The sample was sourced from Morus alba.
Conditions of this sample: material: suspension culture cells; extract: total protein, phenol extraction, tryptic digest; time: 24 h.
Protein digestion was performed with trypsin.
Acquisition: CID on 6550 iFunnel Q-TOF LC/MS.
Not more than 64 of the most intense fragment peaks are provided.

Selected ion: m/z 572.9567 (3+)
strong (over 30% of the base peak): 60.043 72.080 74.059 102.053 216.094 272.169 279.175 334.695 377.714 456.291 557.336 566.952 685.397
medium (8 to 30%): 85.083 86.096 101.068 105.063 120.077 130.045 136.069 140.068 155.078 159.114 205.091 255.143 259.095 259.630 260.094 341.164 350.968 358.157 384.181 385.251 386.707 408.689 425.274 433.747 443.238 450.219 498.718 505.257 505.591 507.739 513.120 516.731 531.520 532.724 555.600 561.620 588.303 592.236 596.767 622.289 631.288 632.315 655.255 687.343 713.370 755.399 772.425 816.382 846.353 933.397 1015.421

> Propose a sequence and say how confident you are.
1. APTNGFVEESQTAIPR - almost certain

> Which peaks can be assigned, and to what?
60.043: immonium S, 72.080: immonium V, 74.059: immonium T, 86.096: immonium L/I, 102.053: immonium E, 120.077: immonium F, 216.094: internal TN, 255.143: y2-NH3, 272.169: y2, 279.175: y5++, 334.695: y6-NH3++, 358.157: internal VEE, 377.714: y7-H2O++, 384.181: b4, 385.251: y3, 456.291: y4, 557.336: y5, 566.952: p-H2O+++, 685.397: y6, 687.343: b7, 755.399: y7-NH3, 772.425: y7, 816.382: b8, 1015.421: b10-NH3

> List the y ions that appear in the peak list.
y2, y3, y4, y5, y6 and y7.